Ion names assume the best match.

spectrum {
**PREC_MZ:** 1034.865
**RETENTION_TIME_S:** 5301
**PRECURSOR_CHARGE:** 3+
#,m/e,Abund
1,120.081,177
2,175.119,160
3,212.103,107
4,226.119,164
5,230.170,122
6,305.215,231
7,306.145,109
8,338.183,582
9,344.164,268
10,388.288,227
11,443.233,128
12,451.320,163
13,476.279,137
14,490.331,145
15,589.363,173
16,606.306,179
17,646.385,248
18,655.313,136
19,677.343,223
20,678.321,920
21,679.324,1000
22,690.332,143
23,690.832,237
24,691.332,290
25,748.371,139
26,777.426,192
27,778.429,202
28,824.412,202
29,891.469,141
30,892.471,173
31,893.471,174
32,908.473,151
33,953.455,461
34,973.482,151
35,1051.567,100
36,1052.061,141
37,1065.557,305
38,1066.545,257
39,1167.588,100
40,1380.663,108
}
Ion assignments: 306.145 y_2 +TW | 748.371 y_6 | 973.482 y_8 +PQ | 606.306 b_3 +[TMTpro]-EGD | 677.343 b_4 +A | 824.412 b_5 +F | 953.455 b_6 +E | 1066.545 b_7 +L | 1167.588 b_8 +T | 1065.557 b_14(2+) | 344.164 internal PVM[Oxidation] | 443.233 internal PVM[Oxidation]V | 120.081 imm(F) | 305.215 tag ion
Candidate: [TMTpro]-EGDAFELTC[Carbamidomethyl]EAIGK[TMTpro]PQPVM[Oxidation]VTW (prob. 80%); alternatively [TMTpro]-EGDAFELTC[Carbamidomethyl]EAIGK[TMTpro]PQP[Oxidation]VMVTW (prob. 5%)
Protein match: Cell adhesion molecule 1 (Cadm1, Q8R5M8)
Residues: 262-283
Observed mass: 3101.573 Da

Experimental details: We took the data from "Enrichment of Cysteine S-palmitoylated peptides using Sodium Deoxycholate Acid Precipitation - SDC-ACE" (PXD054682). Organisms in this study: Acyrthosiphon pisum and Mus musculus. Conditions of this sample: material: tissue membrane protein fraction (pooled TMT mix of six tissues); tmt channels: kidney, heart, brain, liver, brown adipose tissue, white adipose tissue (2 replicates each), tissue mixture; extract: SDC-ACE enriched de-palmitoylated peptides; method: TMTpro labelling, high pH RP fractionation, Orbitrap Exploris 480, HCD; fraction: high pH fraction 05. Proteolysis: trypsin. Acquired with HCD fragmentation.